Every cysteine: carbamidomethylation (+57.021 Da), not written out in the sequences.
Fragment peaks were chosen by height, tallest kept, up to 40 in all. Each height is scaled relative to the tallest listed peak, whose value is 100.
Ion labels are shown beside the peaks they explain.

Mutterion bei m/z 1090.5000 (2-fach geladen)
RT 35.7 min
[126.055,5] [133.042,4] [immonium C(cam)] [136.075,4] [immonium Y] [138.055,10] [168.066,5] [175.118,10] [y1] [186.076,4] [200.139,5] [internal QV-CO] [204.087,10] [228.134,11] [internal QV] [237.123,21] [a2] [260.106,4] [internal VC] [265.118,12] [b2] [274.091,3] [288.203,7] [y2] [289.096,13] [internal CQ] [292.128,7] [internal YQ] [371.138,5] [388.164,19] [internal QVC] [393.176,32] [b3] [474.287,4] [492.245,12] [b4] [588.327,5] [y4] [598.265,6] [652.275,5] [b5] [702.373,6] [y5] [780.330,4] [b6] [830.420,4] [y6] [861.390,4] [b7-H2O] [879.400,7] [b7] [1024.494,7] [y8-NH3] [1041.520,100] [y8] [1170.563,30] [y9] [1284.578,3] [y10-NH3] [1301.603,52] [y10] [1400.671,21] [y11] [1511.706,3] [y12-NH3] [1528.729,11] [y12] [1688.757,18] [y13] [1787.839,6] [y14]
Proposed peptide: TYQVCQVMEPNQNNWLR - high
Mods: only the fixed ones
Elemental formula: C93H142N28O29S2
Mass error: -3.9 ppm
Protein match: Ephrin type-A receptor 7 (EPHA7, Q15375)
Position in protein: 70-86
Species: Homo sapiens
Measured neutral mass: 2178.985 Da

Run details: The material is from Homo sapiens. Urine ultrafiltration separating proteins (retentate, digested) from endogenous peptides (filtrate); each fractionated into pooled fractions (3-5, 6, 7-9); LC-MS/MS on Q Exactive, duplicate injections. Fragmentation method: HCD.